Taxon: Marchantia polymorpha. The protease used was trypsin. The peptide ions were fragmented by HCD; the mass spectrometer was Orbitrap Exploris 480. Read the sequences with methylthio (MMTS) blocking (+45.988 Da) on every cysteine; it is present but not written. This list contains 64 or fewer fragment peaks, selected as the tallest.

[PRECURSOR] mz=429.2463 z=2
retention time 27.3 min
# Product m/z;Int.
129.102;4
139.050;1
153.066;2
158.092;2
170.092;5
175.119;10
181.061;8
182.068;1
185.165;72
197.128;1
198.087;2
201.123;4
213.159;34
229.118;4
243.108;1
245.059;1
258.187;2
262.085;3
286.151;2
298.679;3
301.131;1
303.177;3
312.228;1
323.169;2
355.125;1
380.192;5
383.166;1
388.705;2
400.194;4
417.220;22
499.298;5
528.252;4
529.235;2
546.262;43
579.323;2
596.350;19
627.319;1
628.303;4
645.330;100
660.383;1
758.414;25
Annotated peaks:
y1 175.12
y3 303.18
y4 417.22
y5 546.26
y6 645.33
y6^2 323.17
y7 758.41
b2 213.16
b3 312.23
y1-NH3 158.09
y3-NH3 286.15
y4-NH3 400.19
y5-H2O 528.25
y5-NH3 529.24
y6-H2O 627.32
y6-NH3 628.30
a2 185.17
internal-VE-CO 201.12
internal-VE 229.12
internal-NGA 243.11
Possible sequences:
* VLVENGAR (near certain, 99%)
PTMs: none
Monoisotopic mass: 856.4767 Da
Precursor mass error: +1.6 ppm
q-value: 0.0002
Protein: Methylcrotonoyl-CoA carboxylase subunit alpha, mitochondrial (AXG93_3437s1140, A0A176W0T2)
Observed mass: 856.478 Da
Order taken from the database: G6-A7